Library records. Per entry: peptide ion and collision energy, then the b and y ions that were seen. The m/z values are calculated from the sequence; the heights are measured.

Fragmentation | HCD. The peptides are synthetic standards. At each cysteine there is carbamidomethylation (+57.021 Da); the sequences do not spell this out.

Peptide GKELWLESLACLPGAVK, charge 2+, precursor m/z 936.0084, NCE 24
428.250 | 0.40 = b4+
471.293 | 1.00 = y5+
614.330 | 0.60 = b5+
727.414 | 0.40 = b6+
744.407 | 0.40 = y7+
815.444 | 0.60 = y8+
856.456 | 0.20 = b7+
928.528 | 0.20 = y9+
1015.560 | 0.60 = y10+
1056.572 | 0.20 = b9+
1127.609 | 0.20 = b10+
1144.603 | 0.80 = y11+
1257.687 | 0.60 = y12+
1400.724 | 0.40 = b12+
1443.766 | 0.40 = y13+

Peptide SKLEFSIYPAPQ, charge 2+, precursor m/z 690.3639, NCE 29
147.076 | 0.19 = y1+
216.134 | 0.01 = b2+
244.129 | 1.00 = y2+
315.166 | 0.03 = y3+
412.219 | 0.10 = y4+
458.261 | 0.02 = b4+
575.282 | 0.07 = y5+
605.329 | 0.06 = b5+
692.361 | 0.02 = b6+
805.445 | 0.06 = b7+
968.509 | 0.10 = b8+
1065.562 | 0.02 = b9+
1136.599 | 0.24 = b10+

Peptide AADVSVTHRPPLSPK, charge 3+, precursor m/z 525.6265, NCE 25
143.081 | 0.19 = b2+
147.113 | 0.01 = y1+
244.166 | 0.02 = y2+
258.108 | 0.18 = b3+
357.177 | 0.04 = b4+
397.748 | 0.01 = y7++
444.209 | 0.01 = b5+
466.277 | 0.02 = y8++
469.246 | 0.02 = b9++
516.801 | 0.07 = y9++
566.335 | 0.10 = y10++
609.851 | 0.59 = y11++
638.387 | 0.04 = y6+
659.385 | 0.26 = y12++
666.357 | 0.03 = b13++
716.899 | 1.00 = y13++
752.418 | 0.16 = y14++

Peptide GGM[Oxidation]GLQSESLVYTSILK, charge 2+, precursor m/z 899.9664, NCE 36
115.050 | 0.01 = b2+
147.113 | 0.35 = y1+
260.197 | 0.63 = y2+
262.086 | 0.61 = b3+
319.107 | 0.81 = b4+
373.281 | 0.18 = y3+
432.191 | 0.48 = b5+
460.313 | 0.69 = y4+
560.250 | 0.04 = b6+
561.361 | 0.65 = y5+
724.424 | 1.00 = y6+
823.492 | 0.40 = y7+
936.576 | 0.24 = y8+
1023.608 | 0.39 = y9+
1075.509 | 0.04 = b11+
1152.651 | 0.25 = y10+
1239.683 | 0.62 = y11+
1367.742 | 0.21 = y12+
1537.847 | 0.04 = y14+

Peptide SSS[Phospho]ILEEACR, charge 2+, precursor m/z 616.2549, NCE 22
175.071 | 0.12 = b2+
175.119 | 0.09 = y1+
335.150 | 0.14 = y2+
342.070 | 0.11 = b3+
389.182 | 0.09 = y6++
406.187 | 0.28 = y3+
445.724 | 0.01 = y7++
455.154 | 0.05 = b4+
529.223 | 0.07 = y8++
535.229 | 0.50 = y4+
568.238 | 0.14 = b5+
572.739 | 0.03 = y9++
664.272 | 0.96 = y5+
697.280 | 0.05 = b6+
777.356 | 1.00 = y6+
826.323 | 0.03 = b7+
890.440 | 0.14 = y7+
897.360 | 0.01 = b8+
1057.438 | 0.11 = y8+

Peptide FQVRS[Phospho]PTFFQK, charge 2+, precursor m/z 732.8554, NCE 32
147.113 | 0.91 = y1+
275.171 | 0.60 = y2+
276.134 | 1.00 = b2+
422.240 | 0.79 = y3+
531.304 | 0.47 = b4+
569.308 | 0.35 = y4+
698.302 | 0.38 = b5+
767.409 | 0.74 = y6+
1043.471 | 0.44 = b8+
1189.577 | 0.18 = y9+
1190.539 | 0.75 = b9+
1318.598 | 0.38 = b10+

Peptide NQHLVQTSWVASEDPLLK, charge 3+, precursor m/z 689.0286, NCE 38
147.113 | 0.13 = y1+
243.109 | 0.03 = b2+
260.197 | 0.29 = y2+
360.693 | 0.01 = b6++
373.281 | 0.07 = y3+
380.168 | 0.37 = b3+
411.217 | 0.01 = b7++
470.334 | 1.00 = y4+
493.252 | 0.43 = b4+
585.361 | 0.10 = y5+
592.320 | 0.43 = b5+
714.403 | 0.07 = y6+
720.379 | 0.19 = b6+
801.435 | 0.26 = y7+
821.426 | 0.11 = b7+
872.472 | 0.61 = y8+
908.458 | 0.11 = b8+
971.541 | 0.13 = y9+
1094.538 | 0.02 = b9+
1157.620 | 0.02 = y10+

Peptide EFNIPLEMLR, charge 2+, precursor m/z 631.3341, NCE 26
175.119 | 0.01 = y1+
277.118 | 0.05 = b2+
379.715 | 0.07 = y6++
391.161 | 0.25 = b3+
504.245 | 0.06 = b4+
661.370 | 0.03 = y5+
758.423 | 1.00 = y6+
871.507 | 0.06 = y7+
985.550 | 0.12 = y8+

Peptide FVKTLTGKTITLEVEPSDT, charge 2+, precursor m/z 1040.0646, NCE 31
120.066 | 0.03 = y1+
235.092 | 0.04 = y2+
247.144 | 0.02 = b2+
322.124 | 0.06 = y3+
375.239 | 0.02 = b3+
419.177 | 1.00 = y4+
476.287 | 0.06 = b4+
548.220 | 0.08 = y5+
589.371 | 0.04 = b5+
652.403 | 0.02 = b12++
690.419 | 0.04 = b6+
716.924 | 0.06 = b13++
766.458 | 0.04 = b14++
830.980 | 0.02 = b15++
875.535 | 0.04 = b8+
976.583 | 0.03 = b9+
980.536 | 0.02 = b18++
1089.667 | 0.06 = b10+
1190.714 | 0.03 = b11+
1303.798 | 0.06 = b12+
1432.841 | 0.05 = b13+
1531.909 | 0.08 = b14+
1660.952 | 0.16 = b15+